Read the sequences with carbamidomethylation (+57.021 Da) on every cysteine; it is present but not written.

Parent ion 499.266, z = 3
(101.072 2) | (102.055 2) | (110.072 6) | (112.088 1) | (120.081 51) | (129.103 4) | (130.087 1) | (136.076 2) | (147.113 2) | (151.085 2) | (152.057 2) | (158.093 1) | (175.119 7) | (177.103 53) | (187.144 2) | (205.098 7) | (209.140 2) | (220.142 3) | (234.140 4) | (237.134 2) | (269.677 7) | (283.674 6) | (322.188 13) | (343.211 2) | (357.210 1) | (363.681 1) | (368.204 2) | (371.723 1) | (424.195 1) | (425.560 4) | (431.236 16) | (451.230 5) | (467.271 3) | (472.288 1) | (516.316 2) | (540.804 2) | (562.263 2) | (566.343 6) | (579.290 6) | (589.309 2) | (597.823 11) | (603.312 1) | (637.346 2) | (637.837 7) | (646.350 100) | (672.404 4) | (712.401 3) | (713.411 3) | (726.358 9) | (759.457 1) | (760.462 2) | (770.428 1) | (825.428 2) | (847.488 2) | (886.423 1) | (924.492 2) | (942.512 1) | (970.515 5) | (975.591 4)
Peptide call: GFPNRVVFQEFR, 0.99
Mods: none
Matched intensity: 80%
Protein match: Myosin-9 (MYH9, P35579)
Location: 707-718
Protein's organism: Homo sapiens
Precursor neutral mass: 1494.776 Da
Order not shown by the fragments: G1-F2
Peaks accounted for: {"Imm-Q": 101.072, "Imm-E": 102.055, "Imm-R-NH3": 112.088, "Imm-F": 120.081, "y1-NH3": 158.093, "y1": 175.119, "a2": 177.103, "b2": 205.098, "y2": 322.188, "y5²⁺": 363.681, "internal PNR": 368.204, "y10³⁺": 431.236, "y3": 451.230, "internal PNRV": 467.271, "y8²⁺": 540.804, "y4-NH3": 562.263, "internal PNRVV": 566.343, "y4": 579.290, "y9-NH3²⁺": 589.309, "y9²⁺": 597.823, "y10-H2O²⁺": 637.346, "y10-NH3²⁺": 637.837, "y10²⁺": 646.350, "internal PNRVVF": 713.411, "y5": 726.358, "b7": 770.428, "y6": 825.428, "y7": 924.492}

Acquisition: The biological source of the sample is Homo sapiens. Recorded for this sample: strain: HUVEC; material: endothelial cell lysate immunoprecipitate; treatment: VEGF; time: 60 min; extract: control IP (mouse IgG); method: nanoLC-MS/MS Q Exactive, label-free DDA. Note that fragmentation was by HCD.